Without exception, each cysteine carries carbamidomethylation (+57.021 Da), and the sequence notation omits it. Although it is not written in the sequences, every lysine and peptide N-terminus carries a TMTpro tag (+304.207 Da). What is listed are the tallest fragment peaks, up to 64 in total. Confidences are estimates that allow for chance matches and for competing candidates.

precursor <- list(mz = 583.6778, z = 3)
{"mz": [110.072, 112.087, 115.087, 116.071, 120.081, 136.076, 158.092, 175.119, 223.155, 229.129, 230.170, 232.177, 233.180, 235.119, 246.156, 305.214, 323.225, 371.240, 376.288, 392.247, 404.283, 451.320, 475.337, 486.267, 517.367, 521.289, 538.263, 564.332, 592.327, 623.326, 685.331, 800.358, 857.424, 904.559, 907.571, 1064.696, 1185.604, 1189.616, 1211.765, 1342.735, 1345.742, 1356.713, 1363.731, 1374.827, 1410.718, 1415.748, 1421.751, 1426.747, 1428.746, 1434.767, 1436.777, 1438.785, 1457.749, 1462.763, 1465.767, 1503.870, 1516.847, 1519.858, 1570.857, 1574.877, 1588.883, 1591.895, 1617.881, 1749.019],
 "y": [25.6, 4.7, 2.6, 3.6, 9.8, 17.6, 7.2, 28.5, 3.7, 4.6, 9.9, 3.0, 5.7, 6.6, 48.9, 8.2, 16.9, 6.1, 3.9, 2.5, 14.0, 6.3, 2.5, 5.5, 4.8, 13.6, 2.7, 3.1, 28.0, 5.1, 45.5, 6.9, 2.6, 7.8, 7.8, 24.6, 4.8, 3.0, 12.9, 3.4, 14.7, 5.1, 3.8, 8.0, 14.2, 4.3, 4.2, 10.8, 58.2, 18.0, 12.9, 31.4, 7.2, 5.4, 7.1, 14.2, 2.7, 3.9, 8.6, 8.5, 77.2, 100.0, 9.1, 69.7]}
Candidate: VLKDFYEAR
Confidence: 0.99
Elemental formula: C69[13C]14H131N15[15N]4O21; Monoisotopic mass: 1748.0118 Da; Error: -0.1 ppm; Share of listed intensity explained: 38%; Protein match: ES1 protein homolog, mitochondrial (GATD3A, A0A9F2PMT1); Position in protein: 84-92; Observed mass: 1748.012 Da; Order not fixed by the main ion series: none
Annotated peaks:
1749.019 precursor
246.156 y(2)
685.331 y(5)
175.119 y(1)
1064.696 b(4)
136.076 immonium Y
1345.742 y(8)
1503.870 b(7)
404.283 b(1)
1211.765 b(5)
120.081 immonium F
305.214 cleaved tag
1374.827 b(6)
158.092 y(1)-NH3
800.358 y(6)
517.367 b(2)
112.087 immonium R-NH3
229.129 y(2)-NH3
376.288 a(1)
538.263 y(4)
475.337 b(3) 2+

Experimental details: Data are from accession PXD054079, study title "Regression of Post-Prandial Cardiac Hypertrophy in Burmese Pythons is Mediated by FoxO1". The sample material stems from Python bivittatus. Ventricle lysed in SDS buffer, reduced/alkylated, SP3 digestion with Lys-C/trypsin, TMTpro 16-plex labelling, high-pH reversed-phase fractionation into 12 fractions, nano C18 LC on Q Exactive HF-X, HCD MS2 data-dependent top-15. The protease used was trypsin. MS instrument: Q Exactive HF-X. Charge deconvolution was applied to those fragments whose charge was readable.